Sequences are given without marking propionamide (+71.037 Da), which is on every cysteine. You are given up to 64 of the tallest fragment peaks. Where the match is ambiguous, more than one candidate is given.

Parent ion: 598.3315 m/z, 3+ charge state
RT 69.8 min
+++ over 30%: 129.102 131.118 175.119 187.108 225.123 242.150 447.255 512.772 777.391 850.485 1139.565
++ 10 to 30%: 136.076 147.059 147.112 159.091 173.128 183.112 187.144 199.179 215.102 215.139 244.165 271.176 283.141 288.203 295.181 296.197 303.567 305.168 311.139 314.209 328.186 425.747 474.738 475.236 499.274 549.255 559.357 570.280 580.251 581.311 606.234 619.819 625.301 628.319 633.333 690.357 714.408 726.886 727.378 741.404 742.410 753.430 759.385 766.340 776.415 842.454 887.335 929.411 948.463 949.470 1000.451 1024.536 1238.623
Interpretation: LQVTLVDCPGHASLIR
Match confidence: 99%
Modified residues: only the fixed ones
Calculated mass: 1791.9665 Da
Mass error: +3.4 ppm
Explained intensity: 40%
Bond coverage: 10 of 15
Protein's organism: Bos taurus
Annotation: 175.119 is y1+, 225.123 is b2-NH3+, 242.150 is b2+, 271.176 is y2-NH3+, 288.203 is y2+, 296.197 is int. VTL-H2O, 314.209 is int. VTL, 328.186 is int. LVD, 425.747 is y8++, 512.772 is y9++, 559.357 is y5+, 570.280 is y10++, 619.819 is y11++, 726.886 is y13++, 753.430 is y7+, 776.415 is y14++, 850.485 is y8+, 1024.536 is y9+, 1139.565 is y10+, 1238.623 is y11+

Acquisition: Organism of origin: Bos taurus. Experimental condition: strain: German Holstein; material: kidney cortex and medulla; medium: total mixed ration, 15% crude protein. Digestion protease: trypsin. The peptides were measured on Q Exactive HF.